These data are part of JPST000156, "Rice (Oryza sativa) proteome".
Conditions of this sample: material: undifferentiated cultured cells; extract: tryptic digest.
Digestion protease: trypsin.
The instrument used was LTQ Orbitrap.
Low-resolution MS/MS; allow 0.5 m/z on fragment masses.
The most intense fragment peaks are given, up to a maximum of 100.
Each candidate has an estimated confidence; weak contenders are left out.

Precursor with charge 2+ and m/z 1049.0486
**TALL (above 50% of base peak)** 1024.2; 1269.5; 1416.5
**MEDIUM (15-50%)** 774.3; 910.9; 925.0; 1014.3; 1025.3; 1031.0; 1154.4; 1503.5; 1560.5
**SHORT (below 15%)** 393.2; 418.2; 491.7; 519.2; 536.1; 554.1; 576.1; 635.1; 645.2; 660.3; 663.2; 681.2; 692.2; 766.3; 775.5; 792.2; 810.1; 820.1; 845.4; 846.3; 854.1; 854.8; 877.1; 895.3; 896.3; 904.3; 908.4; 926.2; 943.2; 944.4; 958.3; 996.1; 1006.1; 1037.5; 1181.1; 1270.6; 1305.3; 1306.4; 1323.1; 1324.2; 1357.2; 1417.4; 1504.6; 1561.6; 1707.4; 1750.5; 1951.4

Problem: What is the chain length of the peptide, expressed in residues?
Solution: 19 residues in total.

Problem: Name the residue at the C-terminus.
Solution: K, that is, lysine.

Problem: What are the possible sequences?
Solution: EFLFGSFDVPLANLEASLK - 99%

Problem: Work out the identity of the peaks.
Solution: 418.2 -> y4; 660.3 -> y6 +LE; 774.3 -> y7 +N; 845.4 -> y8 +A; 958.3 -> y9 +L; 1154.4 -> y11 +VP; 1269.5 -> y12 +D; 635.1 -> y12^2; 1416.5 -> y13 +F; 1503.5 -> y14 +S; 1560.5 -> y15 +G; 854.1 -> y16^2 +F; 910.9 -> y17^2 +L; 681.2 -> b6; 943.2 -> b8 +FD; 1750.5 -> b16; 1037.5 -> y10-18; 519.2 -> b4-18; 576.1 -> b5-18; 663.2 -> b6-18; 810.1 -> b7-18; 925.0 -> b8-18; 1024.2 -> b9-18; 1305.3 -> b12-18; 1014.3 -> a9; 775.5 -> y7 13C; 846.3 -> y8 13C; 926.2 -> b8-18 13C; 944.4 -> b8 13C; 1025.3 -> b9-18 13C; 1270.6 -> y12 13C; 1306.4 -> b12-18 13C; 1417.4 -> y13 13C; 1504.6 -> y14 13C; 1561.6 -> y15 13C

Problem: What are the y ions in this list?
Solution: y4, y6, y7, y8, y9, y11, y12, y13, y14, y15, y16 and y17.

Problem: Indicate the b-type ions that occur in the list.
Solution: b6, b8 and b16.

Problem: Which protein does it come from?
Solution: Coatomer subunit gamma-1 (Os03g0227000, Q8H852), residues 553 to 571.

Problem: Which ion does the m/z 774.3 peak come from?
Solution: What appears at m/z 774.3 is y7, namely the last 7 residues (NLEASLK), charge 1+.